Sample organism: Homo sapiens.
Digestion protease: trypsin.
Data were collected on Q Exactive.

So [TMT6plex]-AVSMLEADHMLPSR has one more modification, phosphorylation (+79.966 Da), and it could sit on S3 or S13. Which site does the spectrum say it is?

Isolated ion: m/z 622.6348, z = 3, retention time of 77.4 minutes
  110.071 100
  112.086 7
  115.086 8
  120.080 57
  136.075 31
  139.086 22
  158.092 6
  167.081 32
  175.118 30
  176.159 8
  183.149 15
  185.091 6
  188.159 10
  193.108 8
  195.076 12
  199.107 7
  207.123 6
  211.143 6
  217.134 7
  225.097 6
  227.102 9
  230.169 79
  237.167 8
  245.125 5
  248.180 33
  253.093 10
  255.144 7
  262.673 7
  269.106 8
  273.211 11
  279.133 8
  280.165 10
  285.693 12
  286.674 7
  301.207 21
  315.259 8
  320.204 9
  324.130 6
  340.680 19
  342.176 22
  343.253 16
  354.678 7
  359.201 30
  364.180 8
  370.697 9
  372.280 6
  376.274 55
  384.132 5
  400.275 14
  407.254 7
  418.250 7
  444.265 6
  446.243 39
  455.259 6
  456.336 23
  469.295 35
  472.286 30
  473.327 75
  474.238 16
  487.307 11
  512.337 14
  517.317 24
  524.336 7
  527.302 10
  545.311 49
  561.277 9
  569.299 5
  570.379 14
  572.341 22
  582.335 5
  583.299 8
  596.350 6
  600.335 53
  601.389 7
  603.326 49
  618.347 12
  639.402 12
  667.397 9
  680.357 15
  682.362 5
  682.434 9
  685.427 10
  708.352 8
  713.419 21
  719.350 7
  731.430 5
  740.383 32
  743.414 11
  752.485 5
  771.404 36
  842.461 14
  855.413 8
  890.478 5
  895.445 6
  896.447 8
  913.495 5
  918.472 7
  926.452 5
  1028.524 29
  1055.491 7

The modification resides on S3; written in full, [TMT6plex]-AVS[Phospho]MLEADHMLPSR. With the modification on S3 there is a fit to y4+ at 472.286, y5+ at 603.326 and y6+ at 740.383; with it on S13 there is not.

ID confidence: 99%
Identified fragments: 110.07: immonium H, 230.17: intact tag, 600.34: b4-H3PO4+, 603.33: y5+, 469.30: b3-H3PO4+, 740.38: y6+, 472.29: y4+, 175.12: y1+, 359.20: y3+, 1028.52: b8-H3PO4+, 342.18: y3-NH3+, 301.21: b1+, 713.42: b5-H3PO4+, 842.46: b6-H3PO4+, 400.28: b2+, 273.21: a1+, 370.70: y6++, 583.30: b9-H3PO4++, 855.41: y7+, 112.09: immonium R-NH3, 1055.49: y9+, 158.09: y1-NH3+, 324.13: internal ADH, 455.26: y4-NH3+, 372.28: a2+, 245.13: y2-NH3+, 384.13: internal DHM, 913.50: b7-H3PO4+, 926.45: y8+